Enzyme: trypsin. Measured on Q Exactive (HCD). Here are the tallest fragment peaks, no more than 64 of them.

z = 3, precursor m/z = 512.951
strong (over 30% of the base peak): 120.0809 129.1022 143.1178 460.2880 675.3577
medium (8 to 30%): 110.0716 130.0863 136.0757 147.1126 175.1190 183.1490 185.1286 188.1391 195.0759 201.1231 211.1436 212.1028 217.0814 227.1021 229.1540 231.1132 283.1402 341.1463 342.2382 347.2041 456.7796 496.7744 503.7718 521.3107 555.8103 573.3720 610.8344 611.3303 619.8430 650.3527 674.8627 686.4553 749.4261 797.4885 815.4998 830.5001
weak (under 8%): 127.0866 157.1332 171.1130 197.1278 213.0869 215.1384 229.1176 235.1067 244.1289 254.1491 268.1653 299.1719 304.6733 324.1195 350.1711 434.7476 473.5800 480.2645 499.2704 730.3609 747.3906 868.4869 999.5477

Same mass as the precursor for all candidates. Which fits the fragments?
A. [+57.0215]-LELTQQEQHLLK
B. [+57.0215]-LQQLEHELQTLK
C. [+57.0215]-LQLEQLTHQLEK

The answer is B, [+57.0215]-LQQLEHELQTLK. b and y ions matched to peaks: 2 for A, 8 for B and 6 for C.

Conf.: fairly confident, 85%
Ion assignments:
imm(H)	110.0716
y1-H2O	129.1022
y1-NH3	130.0863
a1	143.1178
y1	147.1126
b1	171.1130
b2	299.1719
y7(2+)	434.7476
y8(2+)	499.2704
y9(2+)	555.8103
y10-H2O(2+)	610.8344
y10-NH3(2+)	611.3303
y10(2+)	619.8430
y11-H2O(2+)	674.8627
y11-NH3(2+)	675.3577
y7	868.4869